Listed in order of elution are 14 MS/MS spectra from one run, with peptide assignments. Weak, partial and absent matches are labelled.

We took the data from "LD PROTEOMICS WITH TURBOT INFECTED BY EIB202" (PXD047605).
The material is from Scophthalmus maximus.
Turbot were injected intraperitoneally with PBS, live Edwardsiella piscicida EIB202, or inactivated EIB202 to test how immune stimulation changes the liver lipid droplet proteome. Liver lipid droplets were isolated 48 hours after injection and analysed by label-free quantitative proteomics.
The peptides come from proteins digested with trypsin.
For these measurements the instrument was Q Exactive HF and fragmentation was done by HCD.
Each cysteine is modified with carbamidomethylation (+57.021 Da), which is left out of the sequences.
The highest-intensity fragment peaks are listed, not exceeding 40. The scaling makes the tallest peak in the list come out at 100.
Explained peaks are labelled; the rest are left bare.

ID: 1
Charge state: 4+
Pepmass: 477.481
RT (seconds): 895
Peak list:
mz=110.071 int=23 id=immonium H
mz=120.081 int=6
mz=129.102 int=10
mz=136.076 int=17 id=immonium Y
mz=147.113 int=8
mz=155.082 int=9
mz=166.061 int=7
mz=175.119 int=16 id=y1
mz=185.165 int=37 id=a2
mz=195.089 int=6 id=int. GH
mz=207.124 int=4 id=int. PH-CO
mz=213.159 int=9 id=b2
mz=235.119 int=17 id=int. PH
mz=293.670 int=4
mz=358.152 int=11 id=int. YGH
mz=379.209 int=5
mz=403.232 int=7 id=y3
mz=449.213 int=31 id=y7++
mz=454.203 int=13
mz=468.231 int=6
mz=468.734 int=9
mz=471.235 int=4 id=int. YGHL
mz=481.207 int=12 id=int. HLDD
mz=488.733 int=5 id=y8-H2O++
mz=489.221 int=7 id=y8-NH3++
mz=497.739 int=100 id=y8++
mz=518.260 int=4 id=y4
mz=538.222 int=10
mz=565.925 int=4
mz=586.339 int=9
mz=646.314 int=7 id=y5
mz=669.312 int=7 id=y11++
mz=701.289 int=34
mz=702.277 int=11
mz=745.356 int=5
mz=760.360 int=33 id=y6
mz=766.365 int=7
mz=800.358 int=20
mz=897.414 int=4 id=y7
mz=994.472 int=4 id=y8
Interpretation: IVYGHLDDPHNQDIDR
ID confidence: 99%

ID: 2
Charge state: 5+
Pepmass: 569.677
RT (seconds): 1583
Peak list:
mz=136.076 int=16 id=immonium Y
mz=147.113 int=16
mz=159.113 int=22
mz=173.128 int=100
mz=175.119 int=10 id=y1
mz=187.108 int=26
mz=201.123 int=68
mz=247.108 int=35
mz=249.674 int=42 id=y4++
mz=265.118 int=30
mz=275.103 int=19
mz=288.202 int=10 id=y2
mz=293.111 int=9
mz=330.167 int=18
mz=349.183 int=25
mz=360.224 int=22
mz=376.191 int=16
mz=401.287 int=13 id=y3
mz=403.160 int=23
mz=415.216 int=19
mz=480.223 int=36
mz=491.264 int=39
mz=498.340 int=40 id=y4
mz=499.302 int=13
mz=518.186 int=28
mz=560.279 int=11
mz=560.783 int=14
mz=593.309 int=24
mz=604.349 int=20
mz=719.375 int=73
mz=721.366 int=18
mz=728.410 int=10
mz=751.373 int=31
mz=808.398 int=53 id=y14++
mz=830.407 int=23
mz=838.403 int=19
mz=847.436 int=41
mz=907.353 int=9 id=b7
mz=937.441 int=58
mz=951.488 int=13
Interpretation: SYHEEFNPPKEPM[Oxidation]KDDVTGEPLIR
ID confidence: 90%
Further peaks fit a co-eluting peptide: EYQDLMNVK (2+, m/z 570.27): y1 147.113, b2 293.111, y3 360.224, y4 491.264, y5 604.349, y6 719.375, y7 847.436

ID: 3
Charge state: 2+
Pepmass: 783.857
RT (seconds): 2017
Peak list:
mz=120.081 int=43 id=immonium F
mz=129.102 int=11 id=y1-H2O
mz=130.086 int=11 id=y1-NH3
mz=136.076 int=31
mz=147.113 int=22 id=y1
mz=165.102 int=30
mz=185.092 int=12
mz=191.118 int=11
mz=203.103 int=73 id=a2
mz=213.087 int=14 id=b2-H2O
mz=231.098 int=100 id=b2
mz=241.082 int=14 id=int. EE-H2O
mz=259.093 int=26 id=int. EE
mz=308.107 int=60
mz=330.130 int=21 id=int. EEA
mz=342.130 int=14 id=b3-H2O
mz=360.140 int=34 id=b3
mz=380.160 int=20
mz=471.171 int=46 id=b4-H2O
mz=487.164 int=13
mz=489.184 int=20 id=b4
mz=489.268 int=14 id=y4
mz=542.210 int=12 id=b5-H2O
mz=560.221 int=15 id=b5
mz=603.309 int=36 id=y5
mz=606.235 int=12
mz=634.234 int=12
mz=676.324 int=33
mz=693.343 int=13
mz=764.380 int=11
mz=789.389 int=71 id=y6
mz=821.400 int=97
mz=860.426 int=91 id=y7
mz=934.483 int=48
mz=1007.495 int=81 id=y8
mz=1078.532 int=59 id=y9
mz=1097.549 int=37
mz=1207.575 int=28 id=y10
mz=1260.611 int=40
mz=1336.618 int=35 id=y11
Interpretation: TEEEAFAWNNEVK
ID confidence: 99%
Further peaks fit a co-eluting peptide: FCYYIGATSDAATK (2+, m/z 784.36): b2 308.107, b4 634.234, y7 693.343, y8 764.380, y9 821.400, y10 934.483, y11 1097.549, y12 1260.611

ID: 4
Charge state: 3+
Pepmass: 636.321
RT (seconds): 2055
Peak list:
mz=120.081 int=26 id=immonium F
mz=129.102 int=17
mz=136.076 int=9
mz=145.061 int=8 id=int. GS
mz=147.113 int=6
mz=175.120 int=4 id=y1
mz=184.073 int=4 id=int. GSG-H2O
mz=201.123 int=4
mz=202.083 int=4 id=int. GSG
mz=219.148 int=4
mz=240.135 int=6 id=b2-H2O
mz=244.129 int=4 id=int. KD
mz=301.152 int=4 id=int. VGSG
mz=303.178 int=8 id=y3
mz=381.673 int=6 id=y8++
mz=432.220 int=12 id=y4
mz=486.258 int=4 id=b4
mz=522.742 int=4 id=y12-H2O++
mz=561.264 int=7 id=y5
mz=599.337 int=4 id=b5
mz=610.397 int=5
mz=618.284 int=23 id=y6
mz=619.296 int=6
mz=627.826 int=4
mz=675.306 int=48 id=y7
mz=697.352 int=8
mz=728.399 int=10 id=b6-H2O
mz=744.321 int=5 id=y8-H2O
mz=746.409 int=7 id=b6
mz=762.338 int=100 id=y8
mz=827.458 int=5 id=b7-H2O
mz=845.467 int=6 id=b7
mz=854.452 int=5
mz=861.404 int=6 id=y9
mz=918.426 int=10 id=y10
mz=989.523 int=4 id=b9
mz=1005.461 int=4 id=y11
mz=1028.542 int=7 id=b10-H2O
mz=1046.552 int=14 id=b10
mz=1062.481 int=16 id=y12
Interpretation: EKDLLFVGSGVSGGEEGAR
ID confidence: 99%

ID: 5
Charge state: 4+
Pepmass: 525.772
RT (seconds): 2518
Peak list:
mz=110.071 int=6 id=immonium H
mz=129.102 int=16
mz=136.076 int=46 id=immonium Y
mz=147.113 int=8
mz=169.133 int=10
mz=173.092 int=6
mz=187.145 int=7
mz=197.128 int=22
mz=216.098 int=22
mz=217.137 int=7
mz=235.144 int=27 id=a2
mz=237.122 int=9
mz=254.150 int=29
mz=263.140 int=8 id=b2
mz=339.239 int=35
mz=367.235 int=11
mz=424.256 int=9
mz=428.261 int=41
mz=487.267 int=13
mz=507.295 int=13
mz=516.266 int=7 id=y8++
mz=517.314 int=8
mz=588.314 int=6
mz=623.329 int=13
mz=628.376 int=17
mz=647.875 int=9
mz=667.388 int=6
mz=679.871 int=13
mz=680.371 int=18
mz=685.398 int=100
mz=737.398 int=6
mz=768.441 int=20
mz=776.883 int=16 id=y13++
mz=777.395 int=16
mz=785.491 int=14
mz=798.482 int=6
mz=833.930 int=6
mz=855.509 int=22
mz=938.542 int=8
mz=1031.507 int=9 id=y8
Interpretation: YVATLGVEVHPLM[Oxidation]FHTNR
ID confidence: 60%
Lower-ranked matches: other (confidence 40%)

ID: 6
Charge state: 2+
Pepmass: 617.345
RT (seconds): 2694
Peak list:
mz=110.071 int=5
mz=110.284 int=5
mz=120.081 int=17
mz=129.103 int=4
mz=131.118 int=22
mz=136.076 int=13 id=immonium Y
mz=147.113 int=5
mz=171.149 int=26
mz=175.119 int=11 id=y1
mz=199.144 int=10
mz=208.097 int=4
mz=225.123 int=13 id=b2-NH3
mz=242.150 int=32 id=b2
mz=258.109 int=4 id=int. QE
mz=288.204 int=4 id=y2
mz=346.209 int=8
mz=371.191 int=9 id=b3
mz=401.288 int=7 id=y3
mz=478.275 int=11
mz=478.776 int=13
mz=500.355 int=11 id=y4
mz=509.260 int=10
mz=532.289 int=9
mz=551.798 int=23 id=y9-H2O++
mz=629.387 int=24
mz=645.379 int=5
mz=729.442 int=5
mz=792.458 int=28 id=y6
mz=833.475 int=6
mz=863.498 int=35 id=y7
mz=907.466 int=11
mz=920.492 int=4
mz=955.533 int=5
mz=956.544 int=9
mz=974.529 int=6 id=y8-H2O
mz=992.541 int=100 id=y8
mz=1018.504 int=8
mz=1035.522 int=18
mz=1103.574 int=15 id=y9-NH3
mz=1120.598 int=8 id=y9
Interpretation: IQEAYEVLLR
ID confidence: 99%
Further peaks fit a co-eluting peptide: VVQDFLWAQK (2+, m/z 617.34): y1 147.113, b2 199.144, y3 346.209, y4 532.289, y7 907.466, y8 1035.522

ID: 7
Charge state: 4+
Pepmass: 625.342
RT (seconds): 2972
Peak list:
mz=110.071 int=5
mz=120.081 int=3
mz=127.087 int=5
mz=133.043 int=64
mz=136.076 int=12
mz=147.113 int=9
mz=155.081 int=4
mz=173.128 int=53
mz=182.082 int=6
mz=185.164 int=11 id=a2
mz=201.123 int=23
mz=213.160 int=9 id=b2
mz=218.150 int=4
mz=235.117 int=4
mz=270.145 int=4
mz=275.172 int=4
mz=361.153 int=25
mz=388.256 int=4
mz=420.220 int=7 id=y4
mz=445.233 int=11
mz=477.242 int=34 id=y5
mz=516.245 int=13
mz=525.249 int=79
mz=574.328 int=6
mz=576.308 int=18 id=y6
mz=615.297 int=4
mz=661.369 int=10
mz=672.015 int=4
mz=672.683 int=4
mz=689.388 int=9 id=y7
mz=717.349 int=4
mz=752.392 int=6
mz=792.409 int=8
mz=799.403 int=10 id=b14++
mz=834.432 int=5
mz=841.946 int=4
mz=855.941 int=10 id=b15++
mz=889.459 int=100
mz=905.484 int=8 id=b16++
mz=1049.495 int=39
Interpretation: VLEDSDLKKPDIDEIVLVGGSTR
ID confidence: 90%

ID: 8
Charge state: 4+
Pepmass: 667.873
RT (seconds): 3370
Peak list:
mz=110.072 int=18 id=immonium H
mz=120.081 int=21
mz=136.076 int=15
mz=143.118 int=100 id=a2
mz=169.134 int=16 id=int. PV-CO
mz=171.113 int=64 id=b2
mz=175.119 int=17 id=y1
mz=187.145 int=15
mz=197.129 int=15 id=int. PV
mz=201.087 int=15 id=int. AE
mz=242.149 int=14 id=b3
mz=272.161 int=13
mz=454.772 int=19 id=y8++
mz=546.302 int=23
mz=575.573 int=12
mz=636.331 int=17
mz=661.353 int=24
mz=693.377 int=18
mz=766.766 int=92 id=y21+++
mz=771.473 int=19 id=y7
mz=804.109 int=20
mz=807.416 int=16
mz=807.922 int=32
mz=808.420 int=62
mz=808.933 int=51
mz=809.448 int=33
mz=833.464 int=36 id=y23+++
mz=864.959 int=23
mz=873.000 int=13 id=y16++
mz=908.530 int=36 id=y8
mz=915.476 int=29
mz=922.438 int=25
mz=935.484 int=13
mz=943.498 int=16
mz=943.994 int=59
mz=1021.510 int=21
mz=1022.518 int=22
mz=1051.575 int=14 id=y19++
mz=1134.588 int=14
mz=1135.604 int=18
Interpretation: AVAEPVDLEKPISTNPVHAVDVVLR
ID confidence: 90%
Further peaks fit a co-eluting peptide: LGTLTEIHLVDNFGNTVR (3+, m/z 667.03): b3 272.161, y5 546.302, y7 807.416, y8 922.438, y9 1021.510, y10 1134.588

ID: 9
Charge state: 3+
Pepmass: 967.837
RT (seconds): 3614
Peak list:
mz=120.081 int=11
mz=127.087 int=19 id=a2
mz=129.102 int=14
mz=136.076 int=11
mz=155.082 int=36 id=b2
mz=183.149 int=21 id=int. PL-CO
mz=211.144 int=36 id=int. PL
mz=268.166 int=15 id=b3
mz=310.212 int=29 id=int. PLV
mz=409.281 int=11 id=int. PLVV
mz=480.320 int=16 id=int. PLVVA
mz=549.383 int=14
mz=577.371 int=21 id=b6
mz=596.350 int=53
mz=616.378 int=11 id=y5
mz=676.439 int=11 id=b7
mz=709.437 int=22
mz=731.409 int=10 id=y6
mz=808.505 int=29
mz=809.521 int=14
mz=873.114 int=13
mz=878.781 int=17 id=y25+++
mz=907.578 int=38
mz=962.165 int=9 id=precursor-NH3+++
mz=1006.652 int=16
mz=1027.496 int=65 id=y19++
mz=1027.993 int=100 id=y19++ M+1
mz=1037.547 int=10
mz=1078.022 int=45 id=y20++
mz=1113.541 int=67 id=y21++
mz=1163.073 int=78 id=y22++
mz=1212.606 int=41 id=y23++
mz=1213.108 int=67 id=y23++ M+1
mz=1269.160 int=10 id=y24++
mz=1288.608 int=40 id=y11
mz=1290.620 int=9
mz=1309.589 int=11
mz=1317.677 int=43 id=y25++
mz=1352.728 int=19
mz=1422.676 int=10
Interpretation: GPLPLVVATPSGGVRPDPESEDDILNTR
ID confidence: 90%
Further peaks fit a co-eluting peptide: VTGHM[Oxidation]GPDQLDAALQGCEVVVIPAGVPR (3+, m/z 968.16): y6 596.350, y7 709.437, y8 808.505, y9 907.578, b13 1309.589, b14 1422.676

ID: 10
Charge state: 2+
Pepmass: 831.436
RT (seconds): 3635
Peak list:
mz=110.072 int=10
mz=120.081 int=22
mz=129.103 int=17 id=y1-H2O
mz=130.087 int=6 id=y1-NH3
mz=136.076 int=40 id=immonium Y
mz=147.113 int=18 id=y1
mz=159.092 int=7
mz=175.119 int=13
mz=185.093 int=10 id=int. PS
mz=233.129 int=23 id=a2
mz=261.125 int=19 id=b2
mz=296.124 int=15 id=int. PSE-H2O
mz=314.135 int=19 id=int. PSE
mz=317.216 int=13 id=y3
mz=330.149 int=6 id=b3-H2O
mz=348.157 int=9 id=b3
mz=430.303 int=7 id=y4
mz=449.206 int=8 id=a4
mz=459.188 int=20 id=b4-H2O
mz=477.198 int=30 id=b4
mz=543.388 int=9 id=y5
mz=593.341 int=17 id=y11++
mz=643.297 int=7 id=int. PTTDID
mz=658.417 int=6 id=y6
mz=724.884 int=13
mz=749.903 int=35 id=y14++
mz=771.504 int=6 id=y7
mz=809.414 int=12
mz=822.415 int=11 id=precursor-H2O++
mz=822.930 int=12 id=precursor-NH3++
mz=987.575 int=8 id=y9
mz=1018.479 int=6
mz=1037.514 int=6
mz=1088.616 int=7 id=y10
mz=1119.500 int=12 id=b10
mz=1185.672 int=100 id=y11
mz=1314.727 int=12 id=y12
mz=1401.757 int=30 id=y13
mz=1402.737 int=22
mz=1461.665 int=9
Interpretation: YPSEPTTDIDILGLK
ID confidence: 99%

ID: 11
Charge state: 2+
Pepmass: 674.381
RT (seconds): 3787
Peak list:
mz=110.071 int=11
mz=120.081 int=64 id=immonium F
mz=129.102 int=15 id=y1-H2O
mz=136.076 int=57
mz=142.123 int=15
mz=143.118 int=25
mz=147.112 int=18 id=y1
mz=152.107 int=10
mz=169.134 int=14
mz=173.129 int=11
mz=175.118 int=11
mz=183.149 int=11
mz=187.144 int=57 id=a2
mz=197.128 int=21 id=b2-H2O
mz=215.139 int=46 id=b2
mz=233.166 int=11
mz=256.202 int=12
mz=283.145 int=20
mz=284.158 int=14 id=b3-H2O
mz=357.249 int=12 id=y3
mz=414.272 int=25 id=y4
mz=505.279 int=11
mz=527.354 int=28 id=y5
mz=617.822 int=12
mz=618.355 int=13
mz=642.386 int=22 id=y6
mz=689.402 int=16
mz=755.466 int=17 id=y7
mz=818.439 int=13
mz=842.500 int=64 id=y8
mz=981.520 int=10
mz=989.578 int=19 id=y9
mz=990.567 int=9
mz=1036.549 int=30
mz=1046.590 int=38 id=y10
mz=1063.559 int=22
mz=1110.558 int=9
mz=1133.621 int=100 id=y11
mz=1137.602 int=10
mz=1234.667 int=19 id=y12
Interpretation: LTSGFSLDLGPLK
ID confidence: 99%
Further peaks fit a co-eluting peptide: NSIQLQTQEYEALLNMK (3+, m/z 675.01): y4 505.279, y6 689.402, y7 818.439, y9 1110.558

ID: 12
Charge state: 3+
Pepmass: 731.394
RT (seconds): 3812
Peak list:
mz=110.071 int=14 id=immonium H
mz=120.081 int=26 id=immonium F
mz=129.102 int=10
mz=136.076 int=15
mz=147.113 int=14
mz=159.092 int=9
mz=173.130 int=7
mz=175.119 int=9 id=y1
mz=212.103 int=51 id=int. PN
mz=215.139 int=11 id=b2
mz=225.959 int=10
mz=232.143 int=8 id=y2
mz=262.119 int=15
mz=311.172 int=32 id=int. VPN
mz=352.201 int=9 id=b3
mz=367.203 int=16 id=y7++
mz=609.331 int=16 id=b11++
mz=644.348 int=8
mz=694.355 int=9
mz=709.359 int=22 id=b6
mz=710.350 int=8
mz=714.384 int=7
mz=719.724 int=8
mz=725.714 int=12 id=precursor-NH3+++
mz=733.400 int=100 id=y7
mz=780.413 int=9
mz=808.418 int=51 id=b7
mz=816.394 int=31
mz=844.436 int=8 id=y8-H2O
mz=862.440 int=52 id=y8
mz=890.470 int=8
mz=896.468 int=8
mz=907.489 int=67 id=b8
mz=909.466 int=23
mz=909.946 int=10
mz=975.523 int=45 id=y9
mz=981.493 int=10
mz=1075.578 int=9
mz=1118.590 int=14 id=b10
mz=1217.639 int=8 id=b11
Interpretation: TLHVEEVVPNVIEPSFGIGR
ID confidence: 99%

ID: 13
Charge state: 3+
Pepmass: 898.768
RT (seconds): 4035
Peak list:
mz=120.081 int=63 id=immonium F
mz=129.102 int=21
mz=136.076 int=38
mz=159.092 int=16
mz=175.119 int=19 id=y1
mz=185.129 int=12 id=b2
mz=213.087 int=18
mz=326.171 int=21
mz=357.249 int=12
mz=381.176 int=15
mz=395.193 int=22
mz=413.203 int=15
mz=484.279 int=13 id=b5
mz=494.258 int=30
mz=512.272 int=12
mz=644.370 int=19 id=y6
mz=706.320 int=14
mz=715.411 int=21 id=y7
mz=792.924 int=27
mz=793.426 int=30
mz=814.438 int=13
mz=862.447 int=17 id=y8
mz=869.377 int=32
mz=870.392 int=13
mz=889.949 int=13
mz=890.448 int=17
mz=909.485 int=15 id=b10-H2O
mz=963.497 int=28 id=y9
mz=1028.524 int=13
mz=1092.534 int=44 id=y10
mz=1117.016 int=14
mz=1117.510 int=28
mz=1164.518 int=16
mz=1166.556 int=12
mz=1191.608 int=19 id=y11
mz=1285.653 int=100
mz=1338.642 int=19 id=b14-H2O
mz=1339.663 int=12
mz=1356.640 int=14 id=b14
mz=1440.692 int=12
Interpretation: LALADAGDTVEDANFVETM[Oxidation]ADAGILR
ID confidence: 90%

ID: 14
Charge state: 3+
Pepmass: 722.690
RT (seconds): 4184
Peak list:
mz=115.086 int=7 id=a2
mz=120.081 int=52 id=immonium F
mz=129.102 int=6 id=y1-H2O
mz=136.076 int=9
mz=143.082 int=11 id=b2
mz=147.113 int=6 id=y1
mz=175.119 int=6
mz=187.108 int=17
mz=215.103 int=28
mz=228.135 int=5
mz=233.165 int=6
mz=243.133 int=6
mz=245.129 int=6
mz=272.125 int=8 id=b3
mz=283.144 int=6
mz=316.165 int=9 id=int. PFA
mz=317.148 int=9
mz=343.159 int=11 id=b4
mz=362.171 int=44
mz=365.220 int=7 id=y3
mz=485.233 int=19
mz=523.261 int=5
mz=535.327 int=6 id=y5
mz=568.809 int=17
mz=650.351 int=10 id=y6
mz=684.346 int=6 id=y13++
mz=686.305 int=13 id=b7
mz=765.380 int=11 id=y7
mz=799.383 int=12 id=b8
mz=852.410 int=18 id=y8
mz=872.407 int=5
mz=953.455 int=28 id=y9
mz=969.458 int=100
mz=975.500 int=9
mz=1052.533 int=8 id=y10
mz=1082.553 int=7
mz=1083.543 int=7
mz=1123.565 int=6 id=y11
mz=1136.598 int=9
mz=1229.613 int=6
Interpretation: AAEAIDDIPFAVTSDDAVFAK
ID confidence: 99%
Further peaks fit a co-eluting peptide: DVFLPWYNAYR (2+, m/z 722.36): y1 175.119, b2 215.103, b3 362.171, y4 523.261, y6 872.407, y7 969.458, y9 1229.613